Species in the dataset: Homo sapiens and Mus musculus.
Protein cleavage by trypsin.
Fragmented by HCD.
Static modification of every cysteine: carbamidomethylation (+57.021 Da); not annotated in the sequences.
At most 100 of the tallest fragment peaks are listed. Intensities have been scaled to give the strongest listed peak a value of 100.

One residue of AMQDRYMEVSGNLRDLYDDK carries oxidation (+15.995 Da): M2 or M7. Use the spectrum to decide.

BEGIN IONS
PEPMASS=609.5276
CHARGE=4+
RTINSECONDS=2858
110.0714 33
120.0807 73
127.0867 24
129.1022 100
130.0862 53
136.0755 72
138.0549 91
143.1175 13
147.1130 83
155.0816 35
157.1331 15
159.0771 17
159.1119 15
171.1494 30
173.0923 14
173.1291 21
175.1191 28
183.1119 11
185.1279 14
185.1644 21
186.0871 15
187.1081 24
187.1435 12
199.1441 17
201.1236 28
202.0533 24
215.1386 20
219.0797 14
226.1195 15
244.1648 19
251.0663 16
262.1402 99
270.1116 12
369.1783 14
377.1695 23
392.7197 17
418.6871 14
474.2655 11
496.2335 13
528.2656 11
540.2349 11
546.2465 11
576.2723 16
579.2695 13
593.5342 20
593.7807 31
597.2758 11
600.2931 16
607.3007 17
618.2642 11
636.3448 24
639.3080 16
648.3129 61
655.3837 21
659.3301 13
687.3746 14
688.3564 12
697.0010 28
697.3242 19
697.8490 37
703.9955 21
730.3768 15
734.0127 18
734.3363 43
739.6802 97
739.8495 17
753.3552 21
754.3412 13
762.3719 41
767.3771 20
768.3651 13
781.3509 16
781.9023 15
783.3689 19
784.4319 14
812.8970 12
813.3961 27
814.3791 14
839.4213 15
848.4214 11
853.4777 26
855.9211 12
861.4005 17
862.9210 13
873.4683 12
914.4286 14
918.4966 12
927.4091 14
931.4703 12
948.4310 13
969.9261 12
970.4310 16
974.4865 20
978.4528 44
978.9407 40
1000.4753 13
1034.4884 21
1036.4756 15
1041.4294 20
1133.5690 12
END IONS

With the modification at M2, the peptide reads AM(ox)QDRYMEVSGNLRDLYDDK. Supporting ion data: b2 at 219.0797, y17^3+ at 697.0010 and y18^3+ at 739.6802. Fit: M2, not M7.

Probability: 0.98
Explained peaks: y1 = 147.1130; y2 = 262.1402; y3 = 377.1695; y4 = 540.2349; y11^2+ = 648.3129; y12^2+ = 697.8490; y13^2+ = 762.3719; y17^3+ = 697.0010; y18^3+ = 739.6802; b2 = 219.0797; b5 = 618.2642; b8 = 1041.4294; b16^2+ = 948.4310; y1-H2O = 129.1022; y1-NH3 = 130.0862; y9-H2O = 1133.5690; y11-H2O^2+ = 639.3080; y13-H2O^2+ = 753.3552; y16-H2O^2+ = 978.4528; y16-NH3^2+ = 978.9407; y17-NH3^2+ = 1036.4756; b2-CH4SO = 155.0816; precursor-CH4SO^4+ = 593.5342; immonium Y = 136.0755; precursor-CH4SO^4+ 13C = 593.7807